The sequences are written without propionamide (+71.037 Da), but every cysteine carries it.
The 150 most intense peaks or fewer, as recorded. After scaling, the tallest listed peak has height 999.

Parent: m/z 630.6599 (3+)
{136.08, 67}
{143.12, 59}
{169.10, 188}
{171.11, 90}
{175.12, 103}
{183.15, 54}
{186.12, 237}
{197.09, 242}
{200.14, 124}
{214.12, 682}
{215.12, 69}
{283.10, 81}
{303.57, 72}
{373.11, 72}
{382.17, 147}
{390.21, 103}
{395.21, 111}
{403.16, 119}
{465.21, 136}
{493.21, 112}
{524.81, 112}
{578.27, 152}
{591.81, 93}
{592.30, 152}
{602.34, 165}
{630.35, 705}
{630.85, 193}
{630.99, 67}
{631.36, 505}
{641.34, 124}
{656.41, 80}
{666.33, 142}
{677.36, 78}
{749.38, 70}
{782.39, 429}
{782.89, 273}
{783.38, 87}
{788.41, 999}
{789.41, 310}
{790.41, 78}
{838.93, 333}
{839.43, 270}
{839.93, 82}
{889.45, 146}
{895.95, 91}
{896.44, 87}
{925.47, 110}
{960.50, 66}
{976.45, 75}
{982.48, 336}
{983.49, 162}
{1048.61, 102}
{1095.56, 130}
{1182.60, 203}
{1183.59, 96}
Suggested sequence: VNIN[-17.0265]GGAVSLGHPIGMSGAR
How sure: more likely than not
Neutral mass: 1888.958 Da
Assigned peaks: y1 (175.12), y4 (390.21), y6 (578.27), y8 (788.41), y9 (925.47), y10 (982.48), y11 (1095.56), y12 (1182.60), y12^2 (591.81), y13^2 (641.34), y17^2 (782.39), y18^2 (838.93), y19^2 (895.95), b2 (214.12), b2-NH3 (197.09), a2 (186.12), AV-CO internal (143.12), AV internal (171.11), N[-17.0265]GGA internal (283.10), NIN[-17.0265]G internal (382.17), SLGH internal (395.21), b2 iso1 (215.12), y17^2 iso1 (782.89), y8 iso1 (789.41), y8 iso2 (790.41), y18^2 iso1 (839.43), y18^2 iso2 (839.93), y10 iso1 (983.49)

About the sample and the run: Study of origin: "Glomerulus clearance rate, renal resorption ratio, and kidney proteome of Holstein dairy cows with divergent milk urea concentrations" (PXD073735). Species sampled: Bos taurus. The sample: strain: German Holstein; material: kidney cortex and medulla; medium: total mixed ration, 15% crude protein. Cleaved with trypsin. The instrument was Q Exactive HF.